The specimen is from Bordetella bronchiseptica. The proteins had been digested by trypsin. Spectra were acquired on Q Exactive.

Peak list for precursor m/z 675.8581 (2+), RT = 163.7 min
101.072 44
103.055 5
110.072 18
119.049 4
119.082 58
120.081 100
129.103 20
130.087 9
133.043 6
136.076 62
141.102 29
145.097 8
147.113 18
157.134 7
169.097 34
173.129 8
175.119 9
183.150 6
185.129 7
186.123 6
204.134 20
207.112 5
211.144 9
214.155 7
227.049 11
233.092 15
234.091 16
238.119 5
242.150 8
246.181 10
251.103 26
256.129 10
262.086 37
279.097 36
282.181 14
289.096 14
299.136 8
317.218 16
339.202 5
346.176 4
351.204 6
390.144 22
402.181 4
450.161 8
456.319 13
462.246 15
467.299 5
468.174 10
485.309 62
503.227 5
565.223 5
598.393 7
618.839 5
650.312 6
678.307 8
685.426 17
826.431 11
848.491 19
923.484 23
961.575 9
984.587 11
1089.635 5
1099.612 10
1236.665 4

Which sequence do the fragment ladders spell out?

Precursor m/z = 675.8581, charge = 2+, neutral mass = 1349.702 Da.

Starting from water plus a proton (19.018), the y series reads from the C-terminus:
y1 147.113: +128.095 = K
y2 204.134: +57.021 = G
y3 317.218: +113.084 = L/I
y5 485.309: +168.091 = a gap, perhaps A + P
y6 598.393: +113.084 = L/I
y7 685.426: +87.033 = S
y8 848.491: +163.065 = Y
y9 961.575: +113.084 = L/I
y10 1089.635: +128.060 = Q
From: last y ion; to: whole peptide (MH+); difference: 261.07 = a gap, perhaps C(+57.02) + T, or M(+15.99) + N

b ions, from the N-terminus, starting at a proton (1.007):
b2 262.086: +261.079 = a gap, perhaps C(+57.02) + T, or M(+15.99) + N
b3 390.144: +128.058 = Q
b4 503.227: +113.083 = L/I

Sequence with mass gaps: [261.079]QLYSL[168.091]LGK. Leu and Ile weigh the same, so both are written L.

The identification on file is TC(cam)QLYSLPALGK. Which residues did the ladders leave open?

261.079: TC(cam), 261.078 by calculation
168.091: PA, 168.090 by calculation
The peptide's calculated mass is 1349.701 Da.

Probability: 0.99
Interpreted peaks: imm(Q) at 101.072; y1-H2O at 129.103; y1-NH3 at 130.087; imm(C(cam)) at 133.043; imm(Y) at 136.076; y1 at 147.113; y2-H2O at 186.123; y2 at 204.134; a2 at 234.091; internal-ALG at 242.150; b2 at 262.086; internal-LPA at 282.181; y3 at 317.218; internal-PALG at 339.202; b3 at 390.144; internal-C(cam)QL at 402.181; y5 at 485.309; b4 at 503.227; y6 at 598.393; y7 at 685.426; y8 at 848.491; y9 at 961.575; y10 at 1089.635